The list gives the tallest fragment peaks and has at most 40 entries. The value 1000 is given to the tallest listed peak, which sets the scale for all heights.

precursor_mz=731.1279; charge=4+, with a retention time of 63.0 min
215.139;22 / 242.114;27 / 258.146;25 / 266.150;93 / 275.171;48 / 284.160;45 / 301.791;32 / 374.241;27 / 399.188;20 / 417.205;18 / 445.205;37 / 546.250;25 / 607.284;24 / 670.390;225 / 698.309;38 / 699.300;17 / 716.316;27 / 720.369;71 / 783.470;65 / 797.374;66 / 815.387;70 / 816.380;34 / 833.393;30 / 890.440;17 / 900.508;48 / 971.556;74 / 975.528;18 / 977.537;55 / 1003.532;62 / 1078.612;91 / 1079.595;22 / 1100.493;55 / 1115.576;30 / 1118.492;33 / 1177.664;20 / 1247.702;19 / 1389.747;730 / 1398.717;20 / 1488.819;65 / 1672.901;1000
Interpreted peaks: 242.114 (b3-18); 258.146 (y2-17); 266.150 (int. PSV-18); 275.171 (y2); 284.160 (int. PSV); 374.241 (y3); 399.188 (int. SVPD); 445.205 (b5); 546.250 (b6); 607.284 (int. PDVTGH); 670.390 (y6); 716.316 (b8-18); 783.470 (y7); 815.387 (b9-18); 816.380 (b9-17); 833.393 (b9); 977.537 (y9); 1078.612 (y10); 1118.492 (b12-18); 1177.664 (y11); 1389.747 (y13); 1488.819 (y14); 1672.901 (y16)
Interpretation: STANATSTVESSLPSVPDVTGHLPQAVQK (confidence 0.90)
Modified residues: none; Chemical formula: C124H205N35O46; Calculated mass: 2920.4778 Da; Matched intensity: 82%; Bonds covered: 13 of 28; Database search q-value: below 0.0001; From protein: Uncharacterized protein (SMACR_06292, A0A8S8ZWH9); Protein positions: 459-487; Organism: Sordaria macrospora; Observed mass: 2920.482 Da

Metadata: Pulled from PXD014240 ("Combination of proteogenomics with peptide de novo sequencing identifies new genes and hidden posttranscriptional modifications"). The sample is from Sordaria macrospora. Sample conditions: strain: R19027 (wild type); genotype: wild type; genome: PRJNA391581; material: mycelium; time: 7 days; medium: BMM liquid medium; method: trypsin digestion, pH 8. Digestion was done with trypsin.